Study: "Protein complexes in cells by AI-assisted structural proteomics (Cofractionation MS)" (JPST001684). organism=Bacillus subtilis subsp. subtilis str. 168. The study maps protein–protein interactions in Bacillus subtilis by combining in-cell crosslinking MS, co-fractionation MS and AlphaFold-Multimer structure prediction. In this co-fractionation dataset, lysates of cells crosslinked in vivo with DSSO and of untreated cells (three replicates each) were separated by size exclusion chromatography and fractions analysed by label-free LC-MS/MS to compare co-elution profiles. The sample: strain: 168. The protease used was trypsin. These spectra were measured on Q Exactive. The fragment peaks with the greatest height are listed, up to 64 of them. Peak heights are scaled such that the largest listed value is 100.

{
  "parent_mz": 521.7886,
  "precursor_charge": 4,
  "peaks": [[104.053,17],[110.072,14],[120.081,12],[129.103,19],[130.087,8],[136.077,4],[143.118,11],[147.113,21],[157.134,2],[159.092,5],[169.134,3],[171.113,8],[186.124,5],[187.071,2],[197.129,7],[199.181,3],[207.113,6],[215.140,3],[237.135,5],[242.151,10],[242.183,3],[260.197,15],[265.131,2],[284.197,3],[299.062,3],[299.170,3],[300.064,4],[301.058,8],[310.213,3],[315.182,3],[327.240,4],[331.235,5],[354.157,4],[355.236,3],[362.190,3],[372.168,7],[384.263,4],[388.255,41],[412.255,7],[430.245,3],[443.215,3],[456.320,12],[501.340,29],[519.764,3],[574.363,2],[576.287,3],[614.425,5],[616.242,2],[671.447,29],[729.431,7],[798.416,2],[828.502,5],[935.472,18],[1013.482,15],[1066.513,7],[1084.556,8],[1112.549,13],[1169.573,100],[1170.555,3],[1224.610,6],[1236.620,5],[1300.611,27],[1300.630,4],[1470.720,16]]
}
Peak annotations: y1 at 147.113 | y2 at 260.197 | y3 at 331.235 | y4 at 388.255 | y5 at 501.340 | y6 at 614.425 | y7 at 671.447 | b3 at 372.168 | b5 at 616.242 | b7 2+ at 443.215 | b8 at 1013.482 | b9 at 1112.549 | b10 at 1169.573 | b11 at 1300.611 | b13 at 1470.720 | y1-H2O at 129.103 | y1-NH3 at 130.087 | b3-H2O at 354.157 | b10-H2O 2+ at 576.287 | a2 at 207.113 | a9 at 1084.556 | internal IG-CO at 143.118 | internal IG at 171.113 | internal LGA at 242.151 | internal IGL at 284.197 | internal LLGA at 355.236 | M immonium at 104.053 | H immonium at 110.072 | F immonium at 120.081
Proposed peptide: SFHEDLRQVGMIGLLGAIK
Reliability: secure
Could also be: none in contention
PTMs: none
Molecular formula: C93H154N26O26S
Calculated mass: 2083.1248 Da
Mass error: +0.2 ppm
Bond coverage: 14 of 18
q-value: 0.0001
Taxon: Bacillus subtilis
Precursor neutral mass: 2083.125 Da
Stretches of unproven order: S1-H3, E4-D5, L6-R7